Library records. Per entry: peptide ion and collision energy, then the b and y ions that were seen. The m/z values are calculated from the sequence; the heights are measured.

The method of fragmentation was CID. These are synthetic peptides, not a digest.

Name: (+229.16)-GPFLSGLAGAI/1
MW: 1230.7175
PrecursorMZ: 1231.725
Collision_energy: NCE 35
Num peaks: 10
531.313 16 b3
644.397 33 b4
701.419 2 y8
731.429 29 b5
788.450 41 b6
901.534 87 b7
945.540 6 y10
972.572 91 b8
1029.593 67 b9
1100.630 100 b10

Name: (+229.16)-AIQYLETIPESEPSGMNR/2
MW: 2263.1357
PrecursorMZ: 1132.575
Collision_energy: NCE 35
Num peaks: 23
414.291 8 b2
477.224 1 y4
542.350 22 b3
661.309 35 y6
705.413 22 b4
790.351 5 y7
818.497 21 b5
877.383 15 y8
947.540 36 b6
1006.426 2 y9
1048.588 32 b7
1103.479 100 y10
1161.672 23 b8
1216.563 15 y11
1317.610 23 y12
1387.767 3 b10
1446.653 15 y13
1474.799 1 b11
1559.737 12 y14
1603.842 8 b12
1722.800 8 y15
1850.859 5 y16
1963.943 3 y17

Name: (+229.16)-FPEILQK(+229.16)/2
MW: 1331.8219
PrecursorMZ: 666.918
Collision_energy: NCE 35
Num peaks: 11
376.276 17 y1
377.239 43 b1
504.334 14 y2
603.334 16 b3
617.418 19 y3
716.418 10 b4
730.502 16 y4
829.502 7 b5
859.545 3 y5
956.598 100 y6
957.561 47 b6

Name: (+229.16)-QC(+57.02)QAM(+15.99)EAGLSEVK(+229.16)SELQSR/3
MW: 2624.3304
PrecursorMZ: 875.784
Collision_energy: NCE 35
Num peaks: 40
316.672 3 y5++
358.229 11 b1
390.210 8 y3
503.294 25 y4
518.259 8 b2
538.817 11 y7++
588.351 39 y8++
632.336 8 y5
646.318 17 b3
652.872 14 y9++
696.388 11 y10++
717.355 36 b4
719.368 25 y6
752.930 11 y11++
781.441 42 y12++
816.960 58 y13++
864.391 11 b5
881.481 3 y14++
953.992 14 b13++
954.999 22 y15++
990.517 8 y16++
993.433 17 b6
997.508 11 b14++
1054.546 8 y17++
1062.029 19 b15++
1064.470 11 b7
1076.626 17 y7
1118.571 22 b16++
1121.492 14 b8
1134.562 28 y18++
1175.695 11 y8
1182.601 11 b17++
1226.117 69 b18++
1234.576 100 b9
1304.737 11 y9
1321.608 3 b10
1391.769 8 y10
1450.650 6 b11
1504.853 6 y11
1561.875 3 y12

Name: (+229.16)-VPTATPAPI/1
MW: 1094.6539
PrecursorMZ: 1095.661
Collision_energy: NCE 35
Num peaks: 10
329.239 12 b1
397.245 7 y4
498.292 2 y5
527.339 9 b3
598.376 30 b4
699.424 100 b5
767.430 72 y8
796.477 1 b6
867.514 67 b7
964.567 2 b8

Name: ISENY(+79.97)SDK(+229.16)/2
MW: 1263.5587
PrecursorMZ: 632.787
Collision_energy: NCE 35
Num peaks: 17
201.123 2 b2
330.166 4 b3
376.276 45 y1
411.186 3 y4++
444.209 7 b4
468.207 30 y5++
491.303 29 y2
532.729 47 y6++
576.245 48 y7++
578.335 100 y3
687.239 31 b5
774.271 3 b6
821.364 28 y4
889.298 13 b7
935.407 35 y5
1064.450 1 y6
1151.482 2 y7

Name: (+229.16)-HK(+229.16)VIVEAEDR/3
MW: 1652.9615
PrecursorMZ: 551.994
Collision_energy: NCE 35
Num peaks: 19
175.119 20 y1
290.146 48 y2
362.747 32 b2++
367.229 8 b1
412.281 48 b3++
468.823 60 b4++
490.226 19 y4
518.358 36 b5++
582.879 73 b6++
618.397 30 b7++
619.268 20 y5
644.377 14 y9++
682.919 100 b8++
718.337 19 y6
724.487 1 b2
740.432 71 b9++
831.421 11 y7
930.489 7 y8
936.639 1 b4

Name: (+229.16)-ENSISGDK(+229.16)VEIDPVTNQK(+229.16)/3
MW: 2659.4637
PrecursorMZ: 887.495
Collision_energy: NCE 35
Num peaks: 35
359.213 2 b1
376.276 4 y1
473.256 3 b2
504.334 3 y2
560.288 3 b3
618.377 4 y3
645.359 9 b8++
673.372 5 b4
686.388 2 y10++
694.893 10 b9++
719.425 9 y4
759.414 28 b10++
760.404 5 b5
815.956 11 b11++
817.425 2 b6
818.493 3 y5
865.017 30 y11++
873.470 100 b12++
915.546 81 y6
922.530 2 y12++
932.452 25 b7
951.041 2 y13++
971.530 4 b14++
994.557 4 y14++
1030.573 8 y7
1051.099 2 y15++
1079.076 2 b16++
1094.615 2 y16++
1143.105 3 b17++
1143.657 8 y8
1151.636 5 y17++
1272.700 4 y9
1371.768 1 y10
1517.821 1 b10
1745.932 2 b12

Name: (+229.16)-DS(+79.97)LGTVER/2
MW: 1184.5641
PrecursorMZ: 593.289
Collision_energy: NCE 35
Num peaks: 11
175.119 2 y1
304.162 1 y2
345.197 8 b1
403.230 2 y3
504.278 2 y4
512.195 4 b2
561.299 100 y5
674.383 10 y6
682.301 1 b4
841.382 4 y7
1011.460 3 b7

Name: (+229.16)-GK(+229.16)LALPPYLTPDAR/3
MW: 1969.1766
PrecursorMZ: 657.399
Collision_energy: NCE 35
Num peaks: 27
246.156 44 y2
322.728 3 b2++
379.270 9 b3++
414.789 70 b4++
458.236 3 y4
466.745 5 y8++
471.331 68 b5++
515.272 44 y9++
519.857 10 b6++
559.283 4 y5
568.384 1 b7++
571.814 7 y10++
644.450 3 b2
649.915 6 b8++
672.367 5 y6
706.458 17 b9++
757.534 40 b3
828.571 16 b4
835.431 4 y7
842.503 1 y13++
863.021 100 b12++
898.540 3 b13++
932.484 18 y8
941.655 60 b5
1029.536 40 y9
1142.620 3 y10
1213.658 1 y11

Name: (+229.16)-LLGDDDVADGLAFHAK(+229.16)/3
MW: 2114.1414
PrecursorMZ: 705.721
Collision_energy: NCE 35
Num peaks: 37
292.690 32 y3++
343.254 9 b1
366.224 16 y4++
376.276 43 y1
401.742 16 y5++
447.313 100 y2
456.338 13 b2
458.284 5 y6++
486.795 67 y7++
513.360 3 b3
544.309 5 y8++
579.827 4 y9++
584.372 84 y3
628.387 14 b4
629.361 18 y10++
686.875 10 y11++
731.440 50 y4
743.414 12 b5
744.388 15 y12++
801.902 4 y13++
802.477 41 y5
830.412 10 y14++
834.925 41 b14++
858.441 56 b6
870.444 29 b15++
886.954 12 y15++
915.561 2 y6
957.509 31 b7
972.583 10 y7
1028.546 11 b8
1087.610 5 y8
1143.573 39 b9
1158.647 3 y9
1200.595 33 b10
1313.679 9 b11
1384.716 14 b12
1531.784 14 b13

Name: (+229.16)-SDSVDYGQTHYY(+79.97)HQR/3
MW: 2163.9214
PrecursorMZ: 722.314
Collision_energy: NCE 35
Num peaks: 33
303.178 6 y2
317.202 2 b1
342.137 1 y4++
423.668 8 y5++
432.229 19 b2
440.236 12 y3
492.198 34 y6++
519.261 11 b3
542.722 21 y7++
606.751 5 y8++
618.330 14 b4
635.262 22 y9++
660.307 21 b10++
683.266 59 y4
716.793 46 y10++
733.357 100 b5
741.839 11 b11++
774.307 10 y11++
823.841 5 y12++
846.329 57 y5
863.353 12 b12++
867.357 14 y13++
896.420 13 b6
924.870 4 y14++
931.883 15 b13++
953.441 12 b7
983.388 21 y6
995.912 28 b14++
1081.500 15 b8
1084.436 10 y7
1182.548 13 b9
1269.516 3 y9
1319.607 2 b10

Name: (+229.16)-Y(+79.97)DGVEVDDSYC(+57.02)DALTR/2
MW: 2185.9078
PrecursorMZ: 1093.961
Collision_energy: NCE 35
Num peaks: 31
389.251 2 y3
460.288 38 y4
473.200 10 b1
575.315 3 y5
588.227 67 b2
645.248 13 b3
657.785 1 y11++
735.345 8 y6
744.317 19 b4
771.841 1 y13++
800.351 2 y14++
857.865 1 y15++
873.359 30 b5
898.409 6 y7
972.428 25 b6
985.441 100 y8
1087.455 2 b7
1100.468 27 y9
1202.482 77 b8
1215.495 18 y10
1289.514 4 b9
1314.563 19 y11
1443.606 15 y12
1452.577 2 b10
1542.674 7 y13
1599.696 55 y14
1612.608 2 b11
1714.722 6 y15
1727.635 26 b12
1798.672 2 b13
1911.756 4 b14

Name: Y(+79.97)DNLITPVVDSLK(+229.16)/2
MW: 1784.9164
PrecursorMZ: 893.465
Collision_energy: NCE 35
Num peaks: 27
359.064 4 b2
376.276 30 y1
445.281 3 y6++
473.107 8 b3
489.360 7 y2
544.332 3 y8++
576.392 12 y3
586.191 34 b4
600.874 4 y9++
657.416 3 y10++
691.419 17 y4
699.275 39 b5
714.437 2 y11++
771.951 6 y12++
790.487 14 y5
800.323 21 b6
897.375 6 b7
986.608 90 y7
996.444 5 b8
1087.656 100 y8
1095.512 6 b9
1200.740 13 y9
1210.539 7 b10
1297.571 2 b11
1313.824 4 y10
1410.655 6 b12
1427.867 1 y11